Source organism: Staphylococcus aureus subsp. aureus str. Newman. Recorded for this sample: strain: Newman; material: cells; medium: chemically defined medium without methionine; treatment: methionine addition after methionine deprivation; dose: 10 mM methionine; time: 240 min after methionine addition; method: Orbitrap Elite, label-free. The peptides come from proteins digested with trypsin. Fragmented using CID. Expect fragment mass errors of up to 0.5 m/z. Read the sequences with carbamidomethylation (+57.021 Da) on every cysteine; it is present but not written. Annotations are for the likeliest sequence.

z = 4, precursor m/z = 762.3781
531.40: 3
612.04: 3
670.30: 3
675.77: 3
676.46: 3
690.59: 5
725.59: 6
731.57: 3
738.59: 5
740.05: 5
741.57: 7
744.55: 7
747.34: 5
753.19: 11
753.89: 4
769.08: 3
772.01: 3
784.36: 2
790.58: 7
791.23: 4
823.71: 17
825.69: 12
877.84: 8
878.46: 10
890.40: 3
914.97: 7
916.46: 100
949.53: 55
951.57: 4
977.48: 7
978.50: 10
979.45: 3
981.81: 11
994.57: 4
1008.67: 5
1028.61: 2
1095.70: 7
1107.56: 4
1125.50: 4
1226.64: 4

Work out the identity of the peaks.
1028.61 is y9, 725.59 is y13++, 769.08 is y14++ +S, 825.69 is y15++ +I, 823.71 is y22+++, 916.46 is y24+++ +DY, 949.53 is y25+++ +V, 978.50 is y26+++ +S

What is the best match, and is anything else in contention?
NSVDYVRPSESYISVQGHPQNPQIFGK
Probability: 98%
Competing matches: none close